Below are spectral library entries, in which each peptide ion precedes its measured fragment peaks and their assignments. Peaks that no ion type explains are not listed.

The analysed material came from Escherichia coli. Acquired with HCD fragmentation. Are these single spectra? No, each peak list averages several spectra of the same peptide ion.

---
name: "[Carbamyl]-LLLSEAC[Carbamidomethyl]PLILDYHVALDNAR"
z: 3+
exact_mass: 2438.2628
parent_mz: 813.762
mz: [129.102, 133.043, 157.097, 173.129, 175.119, 183.113, 183.149, 189.087, 199.180, 201.123, 211.144, 217.082, 227.175, 232.075, 242.186, 258.091, 270.108, 288.119, 296.197, 312.155, 314.207, 324.228, 330.166, 343.107, 355.270, 360.198, 361.117, 371.174, 383.265, 401.202, 437.312, 442.211, 448.149, 448.240, 452.286, 470.297, 475.225, 484.258, 529.772, 552.339, 581.328, 587.286, 588.310, 643.827, 659.346, 700.369, 756.910, 758.414, 796.431, 805.437, 876.452, 885.452, 895.473, 920.971, 985.493, 1029.007, 1058.536, 1173.562, 1286.646, 1399.730, 1512.812, 1609.867]
height: [49, 15, 100, 4, 10, 5, 14, 3, 21, 11, 25, 15, 17, 11, 9, 4, 3, 17, 7, 7, 7, 16, 4, 4, 3, 29, 5, 24, 34, 6, 4, 7, 7, 3, 10, 6, 10, 8, 4, 10, 6, 3, 10, 8, 36, 10, 4, 24, 3, 59, 6, 18, 30, 7, 3, 8, 37, 42, 66, 21, 6, 32]
ion: ["a1", "imm C(cam)", "b1", "internal LS-CO", "y1", "internal LS-H2O", "internal PL-CO", "internal SE-CO", "internal LL-CO", "internal LS", "internal PL", "internal SE", "internal LL", "internal AC[Carbamidomethyl]", "a2", "internal C[Carbamidomethyl]P", "internal SEA-H2O", "internal SEA", "internal LLS-H2O", "internal LSE-H2O", "internal LLS", "internal PLI", "internal LSE", "internal EAC[Carbamidomethyl]-H2O", "a3", "y3", "internal EAC[Carbamidomethyl]", "internal C[Carbamidomethyl]PL", "b3", "internal LSEA", "internal PLIL", "internal AC[Carbamidomethyl]PL", "internal SEAC[Carbamidomethyl]", "y8²⁺", "b4-H2O", "b4", "y4", "internal C[Carbamidomethyl]PLI", "y9²⁺", "internal PLILD", "b5-H2O", "y10²⁺", "y5", "y11²⁺", "y6", "y12²⁺", "y13²⁺", "y7", "y14-H2O²⁺", "y14²⁺", "y15-H2O²⁺", "y15²⁺", "y8", "y16²⁺", "y17²⁺", "y18²⁺", "y9", "y10", "y11", "y12", "y13", "y14"]
Confidence: 99%